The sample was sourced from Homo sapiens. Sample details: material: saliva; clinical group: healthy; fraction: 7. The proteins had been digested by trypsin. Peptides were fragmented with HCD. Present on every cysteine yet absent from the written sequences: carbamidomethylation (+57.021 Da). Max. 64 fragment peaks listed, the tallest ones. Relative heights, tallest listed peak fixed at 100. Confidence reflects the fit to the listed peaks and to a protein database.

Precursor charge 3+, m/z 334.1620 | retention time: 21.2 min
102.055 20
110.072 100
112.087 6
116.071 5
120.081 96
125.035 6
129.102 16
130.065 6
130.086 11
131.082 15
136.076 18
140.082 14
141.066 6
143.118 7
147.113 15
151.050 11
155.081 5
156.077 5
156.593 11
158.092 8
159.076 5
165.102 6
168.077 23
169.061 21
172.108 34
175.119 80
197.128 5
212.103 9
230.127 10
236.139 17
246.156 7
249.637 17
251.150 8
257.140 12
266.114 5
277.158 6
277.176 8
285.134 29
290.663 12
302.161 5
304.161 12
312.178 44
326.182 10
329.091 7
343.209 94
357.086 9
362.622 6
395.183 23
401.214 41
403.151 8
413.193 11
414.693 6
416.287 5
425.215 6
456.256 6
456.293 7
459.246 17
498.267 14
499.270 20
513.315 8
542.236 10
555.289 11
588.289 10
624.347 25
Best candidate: HFQEFHR
Est. probability: 95%
Not ruled out: none
Calculated monoisotopic mass: 999.4675 Da; Mass error: -3.3 ppm; Cleavages seen: 5 of 6; From protein: Phospholipase D1 (PLD1, Q13393); Location: 122-128; Species: Homo sapiens; Residues the ladder does not order: H1-F2
Peak annotations: 175.119 -> y1, 312.178 -> y2, 156.593 -> y2++, 459.246 -> y3, 230.127 -> y3++, 588.289 -> y4, 285.134 -> b2, 413.193 -> b3, 542.236 -> b4, 158.092 -> y1-NH3, 395.183 -> b3-H2O, 257.140 -> a2, 102.055 -> imm(E), 110.072 -> imm(H), 112.087 -> imm(R-NH3), 120.081 -> imm(F)